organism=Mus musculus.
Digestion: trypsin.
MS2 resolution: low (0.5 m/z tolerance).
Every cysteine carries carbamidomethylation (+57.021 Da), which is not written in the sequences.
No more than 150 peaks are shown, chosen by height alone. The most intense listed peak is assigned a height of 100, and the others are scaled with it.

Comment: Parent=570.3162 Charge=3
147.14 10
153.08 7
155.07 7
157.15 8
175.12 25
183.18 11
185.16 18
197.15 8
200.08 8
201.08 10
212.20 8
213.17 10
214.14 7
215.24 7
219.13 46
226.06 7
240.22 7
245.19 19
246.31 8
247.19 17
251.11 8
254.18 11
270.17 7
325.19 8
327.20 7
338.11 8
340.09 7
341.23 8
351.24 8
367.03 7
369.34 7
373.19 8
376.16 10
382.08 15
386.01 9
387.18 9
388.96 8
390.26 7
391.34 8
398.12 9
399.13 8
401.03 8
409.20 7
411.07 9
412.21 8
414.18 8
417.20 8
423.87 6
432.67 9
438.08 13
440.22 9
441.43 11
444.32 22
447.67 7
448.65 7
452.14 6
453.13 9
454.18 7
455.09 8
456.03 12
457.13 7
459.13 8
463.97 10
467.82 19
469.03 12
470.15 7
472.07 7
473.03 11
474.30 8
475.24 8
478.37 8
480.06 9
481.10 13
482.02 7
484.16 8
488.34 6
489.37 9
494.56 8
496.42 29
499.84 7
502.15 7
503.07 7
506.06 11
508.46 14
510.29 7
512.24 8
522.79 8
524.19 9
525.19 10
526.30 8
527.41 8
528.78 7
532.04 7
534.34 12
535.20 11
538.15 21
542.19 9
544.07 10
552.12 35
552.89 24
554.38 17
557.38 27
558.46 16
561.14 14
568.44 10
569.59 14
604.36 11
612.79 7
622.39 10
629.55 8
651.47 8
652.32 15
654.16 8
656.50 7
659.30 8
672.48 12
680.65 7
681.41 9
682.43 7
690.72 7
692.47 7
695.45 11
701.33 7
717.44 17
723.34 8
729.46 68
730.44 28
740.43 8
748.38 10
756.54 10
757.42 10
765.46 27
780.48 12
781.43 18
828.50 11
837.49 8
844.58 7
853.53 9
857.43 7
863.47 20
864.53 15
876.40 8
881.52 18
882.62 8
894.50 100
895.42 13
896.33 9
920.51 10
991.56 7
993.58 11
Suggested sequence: RPPPSSTGTVGDLGIVR [near certain]
Monoisotopic mass: 1707.9268 Da | Error: -0.0 ppm | Explained intensity: 18% | Protein match: Probable splicing factor YJU2B (Yju2b, Q9D516) | Location: 281-297 | Observed mass: 1707.927 Da | Stretches of unproven order: R1-P2, P4-S6, G14-V16
Marked peaks: 175.12 [y(1)], 444.32 [y(4)], 557.38 [y(5)], 672.48 [y(6)], 729.46 [y(7)], 828.50 [y(8)], 254.18 [b(2)], 351.24 [b(3)], 622.39 [b(6)], 723.34 [b(7)], 780.48 [b(8)], 881.52 [b(9)], 441.43 [b(9)++], 157.15 [y(1)-H2O], 604.36 [b(6)-H2O], 863.47 [b(9)-H2O], 730.44 [y(7) 13C], 882.62 [b(9) 13C]